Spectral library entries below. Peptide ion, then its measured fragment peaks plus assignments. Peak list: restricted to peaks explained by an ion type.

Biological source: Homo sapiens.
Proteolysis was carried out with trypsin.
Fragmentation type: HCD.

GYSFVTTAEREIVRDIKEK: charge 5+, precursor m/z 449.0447
120.081 30 imm(F)
129.102 30 y1-H2O
130.086 13 y1-NH3
136.076 77 imm(Y)
147.113 12 y1
173.128 7 int(VT-CO)
193.097 100 a2
201.124 6 int(VT)
207.113 93 int(SF-CO)
221.092 18 b2
235.108 22 int(SF)
258.145 8 y2-H2O
259.171 11 y4++
276.155 5 y2
404.250 6 y3
495.952 7 y12+++
529.634 20 y13+++
563.316 52 y14+++
596.339 51 y15+++
793.946 8 y13++
844.472 9 y14++
How sure: very strong, 99%

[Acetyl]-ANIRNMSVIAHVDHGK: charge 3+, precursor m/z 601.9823
110.071 62 imm(H)
129.102 47 y1-H2O
130.086 37 y1-NH3
147.113 73 y1
204.135 40 y2
341.193 48 y3
352.162 17 int(HVD)
415.203 16 b7++
438.741 13 y8++
456.227 24 y4
555.292 39 y5
611.334 19 b5
692.347 75 y6
732.391 20 y13++
763.384 69 y7
811.391 26 b7-H2O
829.400 51 b7
876.471 32 y8
928.466 100 b8
1112.584 38 b10
How sure: very strong, 99%